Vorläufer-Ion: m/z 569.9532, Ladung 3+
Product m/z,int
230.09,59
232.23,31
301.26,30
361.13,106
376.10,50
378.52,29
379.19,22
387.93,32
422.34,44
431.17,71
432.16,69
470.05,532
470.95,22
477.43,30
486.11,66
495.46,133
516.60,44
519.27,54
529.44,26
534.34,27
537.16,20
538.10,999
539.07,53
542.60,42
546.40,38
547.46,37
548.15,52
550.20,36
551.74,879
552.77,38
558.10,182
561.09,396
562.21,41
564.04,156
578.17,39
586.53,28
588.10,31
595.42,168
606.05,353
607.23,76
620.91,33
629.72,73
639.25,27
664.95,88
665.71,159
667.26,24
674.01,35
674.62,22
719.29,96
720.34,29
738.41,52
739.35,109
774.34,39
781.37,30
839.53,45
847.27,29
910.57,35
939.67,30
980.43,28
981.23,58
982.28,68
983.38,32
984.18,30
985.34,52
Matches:
1. [TMT6plex]-QNGSSASQISSAEGR (confidence 99%)
Elemental formula: C64[13C]4H115N22[15N]O28 | Precursor error: -0.5 ppm | Bonds covered: 7 of 14 | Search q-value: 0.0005 | Species: Mus musculus | Measured neutral mass: 1706.838 Da
Peaks accounted for: 232.23 -> y(2) | 361.13 -> y(3) | 519.27 -> y(5) | 606.05 -> y(6) | 719.29 -> y(7) | 774.34 -> b(6) | 431.17 -> b(7)^2 | 495.46 -> b(8)^2 | 551.74 -> b(9)^2 | 595.42 -> b(10)^2 | 739.35 -> b(13)^2 | 665.71 -> b(12)-H2O^2 or b(12)-NH3^2 | 564.04 -> precursor-H2O^3 | 607.23 -> y(6) isotope | 720.34 -> y(7) isotope

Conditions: Species in the dataset: Homo sapiens and Mus musculus. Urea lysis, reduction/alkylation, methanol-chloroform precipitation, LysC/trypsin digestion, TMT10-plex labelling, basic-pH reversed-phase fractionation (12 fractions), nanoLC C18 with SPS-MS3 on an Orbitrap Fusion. Conditions of this sample: material: hippocampus; tmt channels: Ubqln2 knockout and wild type littermates mixed; method: TMT10-plex SPS-MS3, Orbitrap Fusion; fraction: 6. Peptides were generated by digestion with trypsin. These are CID spectra. Low-resolution MS/MS; allow 0.5 m/z on fragment masses.